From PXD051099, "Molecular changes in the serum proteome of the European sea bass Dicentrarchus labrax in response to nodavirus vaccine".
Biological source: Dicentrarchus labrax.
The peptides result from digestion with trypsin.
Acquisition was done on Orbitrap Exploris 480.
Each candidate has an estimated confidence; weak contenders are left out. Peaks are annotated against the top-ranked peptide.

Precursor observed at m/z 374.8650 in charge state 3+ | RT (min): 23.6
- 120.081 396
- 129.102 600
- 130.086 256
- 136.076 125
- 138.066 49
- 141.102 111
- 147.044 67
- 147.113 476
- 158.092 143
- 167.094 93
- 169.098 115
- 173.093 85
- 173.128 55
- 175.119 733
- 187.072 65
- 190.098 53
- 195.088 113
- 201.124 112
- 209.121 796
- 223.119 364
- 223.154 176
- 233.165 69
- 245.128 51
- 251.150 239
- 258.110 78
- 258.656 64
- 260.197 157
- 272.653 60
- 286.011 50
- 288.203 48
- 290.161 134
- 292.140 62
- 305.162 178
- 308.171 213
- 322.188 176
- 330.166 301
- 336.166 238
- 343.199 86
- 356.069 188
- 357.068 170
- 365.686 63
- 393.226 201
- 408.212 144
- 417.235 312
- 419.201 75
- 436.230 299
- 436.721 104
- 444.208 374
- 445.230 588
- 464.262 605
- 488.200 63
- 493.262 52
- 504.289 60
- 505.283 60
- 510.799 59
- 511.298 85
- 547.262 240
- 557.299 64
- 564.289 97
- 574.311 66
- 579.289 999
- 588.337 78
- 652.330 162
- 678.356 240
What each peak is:
| m/z | ion |
|---|---|
| 175.12 | y1 |
| 322.19 | y2 |
| 393.23 | y3 |
| 464.26 | y4 |
| 579.29 | y5 |
| 678.36 | y6 |
| 408.21 | y7++ |
| 436.72 | y8++ |
| 493.26 | y9++ |
| 251.15 | b2 |
| 308.17 | b3 |
| 445.23 | b4 |
| 223.12 | b4++ |
| 272.65 | b5++ |
| 330.17 | b6++ |
| 365.69 | b7++ |
| 158.09 | y1-NH3 |
| 305.16 | y2-NH3 |
| 290.16 | b3-H2O |
| 223.15 | a2 |
| 417.24 | a4 |
| 167.09 | internal GH-CO |
| 187.07 | internal DA |
| 195.09 | internal GH |
| 258.11 | internal DAA |
| 120.08 | immonium F |
Rank 1: HLGHVDAAFR [0.99]
Modifications: none
Error: +0.1 ppm
Matched intensity: 54%
Bonds covered: 9 of 9
Precursor neutral mass: 1121.573 Da